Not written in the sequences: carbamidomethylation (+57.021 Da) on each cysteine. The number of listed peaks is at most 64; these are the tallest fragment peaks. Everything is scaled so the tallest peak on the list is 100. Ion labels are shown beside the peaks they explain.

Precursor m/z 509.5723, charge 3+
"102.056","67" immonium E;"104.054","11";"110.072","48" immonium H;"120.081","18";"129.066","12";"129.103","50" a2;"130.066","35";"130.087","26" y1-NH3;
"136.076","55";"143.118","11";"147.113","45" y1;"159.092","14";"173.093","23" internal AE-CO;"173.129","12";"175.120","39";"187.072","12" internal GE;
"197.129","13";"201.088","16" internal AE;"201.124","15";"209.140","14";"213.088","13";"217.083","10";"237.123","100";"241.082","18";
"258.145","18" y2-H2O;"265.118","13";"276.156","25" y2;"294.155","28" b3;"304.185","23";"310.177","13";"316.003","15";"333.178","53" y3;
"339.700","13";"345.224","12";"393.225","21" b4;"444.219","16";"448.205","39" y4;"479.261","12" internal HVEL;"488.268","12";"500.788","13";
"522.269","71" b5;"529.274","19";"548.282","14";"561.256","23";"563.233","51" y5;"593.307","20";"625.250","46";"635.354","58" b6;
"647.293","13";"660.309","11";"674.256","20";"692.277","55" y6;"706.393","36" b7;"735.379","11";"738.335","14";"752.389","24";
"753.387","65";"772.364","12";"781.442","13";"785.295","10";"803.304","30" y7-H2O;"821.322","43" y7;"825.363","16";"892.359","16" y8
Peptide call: GVHVELAEEDDGEK
Estimated confidence: firm, 99%
PTMs: none; Error: +3.6 ppm; Explained intensity: 50%; Source protein: Serine/threonine-protein kinase WNK4 (WNK4, Q96J92); Residues: 437-450; Taxon: Homo sapiens; Precursor neutral mass: 1525.695 Da; Order not shown by the fragments: G1-H3

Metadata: The sample analysed here came from Homo sapiens. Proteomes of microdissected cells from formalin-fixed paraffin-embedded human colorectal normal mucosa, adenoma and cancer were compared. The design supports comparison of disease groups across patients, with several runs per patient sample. Sample conditions: material: colorectal tissue, microdissected cells (FFPE); clinical group: adenoma. Cleavage enzyme: trypsin. Note that fragmentation was by HCD.